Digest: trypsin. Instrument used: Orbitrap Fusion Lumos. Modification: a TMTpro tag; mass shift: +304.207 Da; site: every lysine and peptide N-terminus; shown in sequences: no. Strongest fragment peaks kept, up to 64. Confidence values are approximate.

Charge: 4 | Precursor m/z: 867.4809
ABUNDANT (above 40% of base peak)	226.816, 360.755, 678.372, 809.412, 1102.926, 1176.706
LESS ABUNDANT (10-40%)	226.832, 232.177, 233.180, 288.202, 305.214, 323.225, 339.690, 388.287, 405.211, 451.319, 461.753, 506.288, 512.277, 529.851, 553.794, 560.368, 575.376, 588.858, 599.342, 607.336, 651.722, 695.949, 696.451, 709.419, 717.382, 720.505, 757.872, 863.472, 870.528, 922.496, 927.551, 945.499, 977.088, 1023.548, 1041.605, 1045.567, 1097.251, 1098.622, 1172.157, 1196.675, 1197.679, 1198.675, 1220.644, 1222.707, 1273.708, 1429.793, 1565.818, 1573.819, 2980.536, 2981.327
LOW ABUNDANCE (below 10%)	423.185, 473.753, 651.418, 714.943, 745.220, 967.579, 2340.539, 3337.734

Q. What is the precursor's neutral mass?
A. Take the m/z, subtract 1.00728, multiply what remains by 4, and you get 3465.894 Da.

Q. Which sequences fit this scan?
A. NSTAMLTTFNEVNMKPIMDLRK (99%)

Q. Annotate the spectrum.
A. 451.319 y1; 720.505 y3; 360.755 y3²⁺; 1176.706 y7; 588.858 y7²⁺; 870.528 y9²⁺; 927.551 y10²⁺; 977.088 y11²⁺; 651.722 y11³⁺; 1041.605 y12²⁺; 1098.622 y13²⁺; 1172.157 y14²⁺; 506.288 b2; 607.336 b3; 678.372 b4; 809.412 b5; 922.496 b6; 1023.548 b7; 305.214 intact tag

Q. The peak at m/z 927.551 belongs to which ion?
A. The annotation at m/z 927.551 is y10²⁺, which stands for the last 10 residues (NMKPIMDLRK), charge 2+.

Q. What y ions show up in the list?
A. y1, y3, y7, y9, y10, y11, y12, y13 and y14.

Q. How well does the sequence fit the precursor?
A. Computed m/z 867.4815, giving -0.7 ppm error.

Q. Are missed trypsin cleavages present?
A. 1, C-terminal to R21.